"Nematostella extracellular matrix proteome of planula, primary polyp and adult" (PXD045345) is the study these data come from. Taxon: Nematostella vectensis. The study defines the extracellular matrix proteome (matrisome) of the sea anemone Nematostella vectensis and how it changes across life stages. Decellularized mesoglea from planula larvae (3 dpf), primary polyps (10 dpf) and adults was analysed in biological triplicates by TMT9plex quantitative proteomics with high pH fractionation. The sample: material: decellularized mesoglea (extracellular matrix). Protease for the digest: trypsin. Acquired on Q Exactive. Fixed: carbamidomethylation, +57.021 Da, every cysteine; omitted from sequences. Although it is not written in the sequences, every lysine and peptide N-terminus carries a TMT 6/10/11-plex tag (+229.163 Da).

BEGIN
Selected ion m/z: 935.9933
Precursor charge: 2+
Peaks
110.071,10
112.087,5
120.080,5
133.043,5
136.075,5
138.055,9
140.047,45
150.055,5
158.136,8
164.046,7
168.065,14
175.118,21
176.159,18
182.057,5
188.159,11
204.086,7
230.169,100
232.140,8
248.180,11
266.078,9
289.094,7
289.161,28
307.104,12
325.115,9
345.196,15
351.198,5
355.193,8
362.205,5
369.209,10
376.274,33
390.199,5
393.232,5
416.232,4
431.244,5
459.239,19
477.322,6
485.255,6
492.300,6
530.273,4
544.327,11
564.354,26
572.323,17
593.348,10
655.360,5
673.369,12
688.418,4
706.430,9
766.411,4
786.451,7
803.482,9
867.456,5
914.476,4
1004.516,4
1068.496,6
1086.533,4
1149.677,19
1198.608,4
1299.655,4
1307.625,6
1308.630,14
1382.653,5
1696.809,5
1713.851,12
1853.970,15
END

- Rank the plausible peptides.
  DNLTLW(diox)TSDSTK
Estimated confidence: 0.90

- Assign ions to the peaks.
  376.274  y(1)
477.322  y(2)
564.354  y(3)
766.411  y(5)
867.456  y(6)
1198.608  y(8)
1299.655  y(9)
345.196  b(1)
459.239  b(2)
572.323  b(3)
673.369  b(4)
786.451  b(5)
1004.516  b(6)
1307.625  b(9)
1068.496  y(7)-NH3
655.360  b(4)-H2O
431.244  a(2)
544.327  a(3)
230.169  intact tag

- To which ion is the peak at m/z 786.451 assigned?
  The identity of the m/z 786.451 peak is b(5): the first 5 residues (DNLTL), charge 1+.

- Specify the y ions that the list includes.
  y1, y2, y3, y5, y6, y8 and y9.